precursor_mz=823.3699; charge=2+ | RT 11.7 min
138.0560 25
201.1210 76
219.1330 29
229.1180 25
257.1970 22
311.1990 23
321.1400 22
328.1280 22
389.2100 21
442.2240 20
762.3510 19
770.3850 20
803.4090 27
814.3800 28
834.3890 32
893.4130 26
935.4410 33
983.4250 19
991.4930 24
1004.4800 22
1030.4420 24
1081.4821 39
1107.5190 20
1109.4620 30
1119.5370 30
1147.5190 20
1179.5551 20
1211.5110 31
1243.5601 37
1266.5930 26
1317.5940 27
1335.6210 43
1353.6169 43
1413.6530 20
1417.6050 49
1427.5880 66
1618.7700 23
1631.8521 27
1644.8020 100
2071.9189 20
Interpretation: DISSSTSRTM[+15.9949]ESESL [90%]
Modifications: oxidation on M10
Monoisotopic mass: 1644.7149 Da
Share of listed intensity explained: 32%
Bond coverage: 6 of 14
Source protein: Toll-like receptor 7 (TLR7, Q9NYK1)
Taxon: Homo sapiens
Neutral mass: 1644.725 Da
Residues whose order the peaks leave open: D1-I2, S5-R8, M10-E11, S12-E13, S14-L15
Identified fragments: a2 201.12, y2 219.13, b2 229.12, b8 834.39, b9 935.44, b11-CH4SO 1147.52, b11 1211.51, y11 1243.56, y13 1417.61, b13 1427.59

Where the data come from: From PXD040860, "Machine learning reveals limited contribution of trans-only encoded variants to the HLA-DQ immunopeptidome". The biological source of the sample is Homo sapiens. Sample details: run type: fraction series; strain: IHW09052; material: HLA-homozygous B lymphoblastoid cells; medium: RPMI with 15% fetal bovine serum and sodium pyruvate; extract: HLA-DQ-bound peptides (SPVL3 antibody affinity eluate); fraction: RP-HPLC fraction 19. The samples were not digested with a protease. Analysis was carried out on TripleTOF 5600.